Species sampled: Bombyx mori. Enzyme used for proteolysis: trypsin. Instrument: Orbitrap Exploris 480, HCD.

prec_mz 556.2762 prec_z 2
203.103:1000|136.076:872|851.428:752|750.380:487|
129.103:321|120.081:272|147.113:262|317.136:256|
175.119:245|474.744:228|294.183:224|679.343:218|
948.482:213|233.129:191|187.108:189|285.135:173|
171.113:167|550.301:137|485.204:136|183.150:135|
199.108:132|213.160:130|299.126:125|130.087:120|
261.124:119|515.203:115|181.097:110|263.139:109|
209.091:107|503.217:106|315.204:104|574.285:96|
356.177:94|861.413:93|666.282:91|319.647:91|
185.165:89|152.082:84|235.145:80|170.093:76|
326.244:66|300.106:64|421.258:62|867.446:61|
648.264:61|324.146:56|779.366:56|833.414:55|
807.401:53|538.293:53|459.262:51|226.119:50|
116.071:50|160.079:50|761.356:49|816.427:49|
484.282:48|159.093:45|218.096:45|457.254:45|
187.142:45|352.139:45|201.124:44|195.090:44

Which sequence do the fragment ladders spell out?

The precursor sits at m/z 556.2762 with charge 2+, so the neutral mass is 1110.538 Da.

We read the y series from the C-terminus, starting from water plus a proton (19.018):
y1 175.119: +156.101 = R
y3 421.258: +246.139 = a gap (could be F + V, in either order)
y4 550.301: +129.043 = E
y5 679.343: +129.042 = E
y6 750.380: +71.037 = A
y7 851.428: +101.048 = T
y8 948.482: +97.054 = P
Difference between MH+ and the last y ion: 163.06 = Y

From these steps alone: YPTAEE[gap 246.139]R.

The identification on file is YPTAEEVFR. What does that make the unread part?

VF weighs 246.137, for the gap of 246.139.
The peptide's calculated mass is 1110.535 Da.

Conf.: 0.99
Peaks accounted for: 120.08 is Imm-F, 136.08 is Imm-Y, 175.12 is y1, 233.13 is a2, 261.12 is b2, 421.26 is y3, 474.74 is y8++, 550.30 is y4, 679.34 is y5, 750.38 is y6, 833.41 is y7-H2O, 851.43 is y7, 948.48 is y8